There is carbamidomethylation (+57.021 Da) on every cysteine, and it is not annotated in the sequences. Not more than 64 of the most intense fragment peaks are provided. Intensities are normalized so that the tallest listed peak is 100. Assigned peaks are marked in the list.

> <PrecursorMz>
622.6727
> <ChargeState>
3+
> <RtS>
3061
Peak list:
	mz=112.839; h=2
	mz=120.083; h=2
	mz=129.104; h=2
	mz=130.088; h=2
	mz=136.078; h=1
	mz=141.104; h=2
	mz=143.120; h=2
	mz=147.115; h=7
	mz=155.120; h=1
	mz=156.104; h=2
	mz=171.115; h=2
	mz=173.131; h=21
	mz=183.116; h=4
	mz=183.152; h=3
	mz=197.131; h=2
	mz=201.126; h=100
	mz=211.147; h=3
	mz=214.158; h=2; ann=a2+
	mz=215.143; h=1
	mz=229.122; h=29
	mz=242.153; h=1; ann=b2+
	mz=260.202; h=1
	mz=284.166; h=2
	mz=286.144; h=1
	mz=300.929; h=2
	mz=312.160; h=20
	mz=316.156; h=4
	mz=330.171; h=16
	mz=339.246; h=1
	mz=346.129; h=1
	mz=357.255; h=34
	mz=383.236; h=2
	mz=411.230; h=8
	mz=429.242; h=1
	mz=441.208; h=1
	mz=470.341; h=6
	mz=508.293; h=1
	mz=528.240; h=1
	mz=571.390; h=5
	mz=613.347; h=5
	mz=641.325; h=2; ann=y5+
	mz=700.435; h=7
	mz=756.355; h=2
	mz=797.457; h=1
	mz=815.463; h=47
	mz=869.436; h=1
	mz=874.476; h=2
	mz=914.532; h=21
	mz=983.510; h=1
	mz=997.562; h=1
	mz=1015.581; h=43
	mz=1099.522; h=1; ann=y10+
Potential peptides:
  QLPTTLISAADNTVEHR, 60%
  something else, 40%
Observed mass: 1864.996 Da

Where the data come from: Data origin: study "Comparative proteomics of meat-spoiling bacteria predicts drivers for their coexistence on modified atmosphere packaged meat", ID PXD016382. Sample conditions: material: bacterial cells; medium: meat simulation medium; time: exponential growth phase. Proteolysis: trypsin. Peptides were fragmented with HCD and the spectra were recorded on Q Exactive HF-X.